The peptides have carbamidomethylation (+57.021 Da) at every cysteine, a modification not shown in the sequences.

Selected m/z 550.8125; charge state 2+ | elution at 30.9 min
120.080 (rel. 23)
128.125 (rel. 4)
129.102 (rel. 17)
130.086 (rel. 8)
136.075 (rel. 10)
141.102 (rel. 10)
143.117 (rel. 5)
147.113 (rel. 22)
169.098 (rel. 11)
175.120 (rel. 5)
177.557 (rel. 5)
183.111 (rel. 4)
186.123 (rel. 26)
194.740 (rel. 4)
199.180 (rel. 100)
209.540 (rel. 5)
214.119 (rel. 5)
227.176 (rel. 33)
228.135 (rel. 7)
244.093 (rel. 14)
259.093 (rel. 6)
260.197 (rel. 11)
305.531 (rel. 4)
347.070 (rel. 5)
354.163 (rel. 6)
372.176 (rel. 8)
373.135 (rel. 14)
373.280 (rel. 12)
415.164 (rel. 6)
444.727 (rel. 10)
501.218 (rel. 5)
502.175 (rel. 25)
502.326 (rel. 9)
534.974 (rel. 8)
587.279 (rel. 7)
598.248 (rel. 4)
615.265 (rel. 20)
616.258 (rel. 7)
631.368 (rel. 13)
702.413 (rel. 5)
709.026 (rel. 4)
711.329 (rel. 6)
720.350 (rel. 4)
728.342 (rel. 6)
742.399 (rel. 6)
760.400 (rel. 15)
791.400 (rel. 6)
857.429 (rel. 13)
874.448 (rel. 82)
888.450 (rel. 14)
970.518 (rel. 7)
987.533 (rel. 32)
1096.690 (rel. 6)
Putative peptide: ILNEEELLK - 99%
Modified residues: none; Elemental formula: C49H85N11O17; Monoisotopic mass: 1099.6125 Da; Mass error: -1.9 ppm; Share of listed intensity explained: 68%; Cleavages seen: 8 of 8; Neutral mass: 1099.610 Da
Peak assignments: a2 = 199.180, y7 = 874.448, b2 = 227.176, y8 = 987.533, int(NEEE) = 502.175, y1 = 147.113, y1-18 = 129.102, y6 = 760.400, int(NE) = 244.093, int(NEE) = 373.135, y7-17 = 857.429, y5 = 631.368, y3 = 373.280, y2 = 260.197, y4 = 502.326, y1-17 = 130.086, int(EEL) = 372.176, y8-17 = 970.518, int(LN) = 228.135, y6-18 = 742.399, int(EEL-18) = 354.163, b6-17 = 711.329, int(EE) = 259.093, b6 = 728.342, int(EEEL) = 501.218

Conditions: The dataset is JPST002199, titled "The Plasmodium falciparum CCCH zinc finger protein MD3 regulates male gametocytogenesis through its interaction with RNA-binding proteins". The sample: organism: Plasmodium falciparum. Protein cleavage by trypsin. Fragmentation method: HCD.